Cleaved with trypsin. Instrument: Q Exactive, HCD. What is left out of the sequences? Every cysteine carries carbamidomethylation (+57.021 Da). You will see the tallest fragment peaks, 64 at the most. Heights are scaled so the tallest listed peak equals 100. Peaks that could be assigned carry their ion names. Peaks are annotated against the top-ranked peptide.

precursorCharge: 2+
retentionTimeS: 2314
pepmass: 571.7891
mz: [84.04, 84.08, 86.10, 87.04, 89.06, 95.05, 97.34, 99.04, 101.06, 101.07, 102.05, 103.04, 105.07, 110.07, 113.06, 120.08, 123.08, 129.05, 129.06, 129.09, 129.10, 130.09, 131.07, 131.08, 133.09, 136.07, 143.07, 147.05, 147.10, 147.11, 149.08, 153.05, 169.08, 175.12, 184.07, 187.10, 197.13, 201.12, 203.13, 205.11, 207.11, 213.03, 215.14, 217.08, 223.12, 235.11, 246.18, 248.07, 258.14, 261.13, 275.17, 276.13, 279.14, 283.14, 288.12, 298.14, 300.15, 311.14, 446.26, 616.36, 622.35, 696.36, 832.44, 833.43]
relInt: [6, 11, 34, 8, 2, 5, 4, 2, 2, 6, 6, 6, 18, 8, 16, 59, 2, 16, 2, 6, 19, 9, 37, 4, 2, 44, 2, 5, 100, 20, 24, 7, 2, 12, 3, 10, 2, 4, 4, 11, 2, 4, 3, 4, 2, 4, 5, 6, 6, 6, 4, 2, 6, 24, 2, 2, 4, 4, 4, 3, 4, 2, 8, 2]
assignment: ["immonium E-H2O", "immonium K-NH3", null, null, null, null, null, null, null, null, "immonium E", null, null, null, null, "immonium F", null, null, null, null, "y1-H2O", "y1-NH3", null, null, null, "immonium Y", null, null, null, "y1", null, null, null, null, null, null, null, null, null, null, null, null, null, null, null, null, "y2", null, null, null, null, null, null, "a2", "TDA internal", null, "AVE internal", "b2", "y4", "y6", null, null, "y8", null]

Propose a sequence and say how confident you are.
FYTDAVEAVK (99%)

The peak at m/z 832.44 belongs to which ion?
m/z 832.44 is assigned as y8, that is, the last 8 residues (TDAVEAVK), charge 1+.